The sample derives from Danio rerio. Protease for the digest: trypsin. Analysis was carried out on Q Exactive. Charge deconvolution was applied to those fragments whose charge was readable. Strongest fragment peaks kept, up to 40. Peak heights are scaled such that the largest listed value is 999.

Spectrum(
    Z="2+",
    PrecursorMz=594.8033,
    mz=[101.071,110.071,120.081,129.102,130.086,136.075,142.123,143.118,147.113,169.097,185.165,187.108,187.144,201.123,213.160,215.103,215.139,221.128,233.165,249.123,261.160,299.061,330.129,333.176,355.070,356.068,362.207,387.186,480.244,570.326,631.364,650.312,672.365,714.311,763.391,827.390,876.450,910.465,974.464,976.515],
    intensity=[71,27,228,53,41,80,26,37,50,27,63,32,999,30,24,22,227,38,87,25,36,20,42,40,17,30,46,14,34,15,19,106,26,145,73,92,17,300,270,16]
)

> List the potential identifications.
{"TIFLSM[+15.9949]FGEK": 0.99}

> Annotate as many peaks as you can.
a2 187.14, y8-CH4SO 910.47, y8 974.46, immonium F 120.08, b2 215.14, y6 714.31, y6-CH4SO 650.31, y7 827.39, internal IF-CO 233.17, y1-H2O 129.10, y1 147.11, b3 362.21, y1-NH3 130.09, y3 333.18, internal IF 261.16, y4 480.24, internal LS 201.12